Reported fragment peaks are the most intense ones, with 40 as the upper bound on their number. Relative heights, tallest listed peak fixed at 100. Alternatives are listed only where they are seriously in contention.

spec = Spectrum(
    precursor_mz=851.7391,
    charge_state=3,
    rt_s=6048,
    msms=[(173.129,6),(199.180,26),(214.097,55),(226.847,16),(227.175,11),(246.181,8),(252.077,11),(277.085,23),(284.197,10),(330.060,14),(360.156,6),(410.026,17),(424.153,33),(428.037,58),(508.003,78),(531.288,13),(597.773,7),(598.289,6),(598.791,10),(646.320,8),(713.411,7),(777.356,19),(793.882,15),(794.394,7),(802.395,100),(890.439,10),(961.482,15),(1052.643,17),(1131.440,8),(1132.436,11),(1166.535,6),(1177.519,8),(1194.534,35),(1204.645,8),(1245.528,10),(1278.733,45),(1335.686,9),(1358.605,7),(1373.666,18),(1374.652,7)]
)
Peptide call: IIGIDLGTTNSC(+305.07)VAIMDGTTPR (confidence 0.35) or anything else (confidence 0.65)
Observed mass: 2552.195 Da
Fragment annotation: 199.180: a2+ | 777.356: y7+ | 961.482: y9+ | 531.288: y5+ | 227.175: b2+ | 890.439: y8+ | 284.197: b3+ | 646.320: y6+

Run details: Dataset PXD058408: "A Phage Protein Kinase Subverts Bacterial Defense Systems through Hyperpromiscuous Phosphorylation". Source species: Escherichia coli. Sample details: material: cells. The peptides come from proteins digested with trypsin. The experiment used HCD for fragmentation.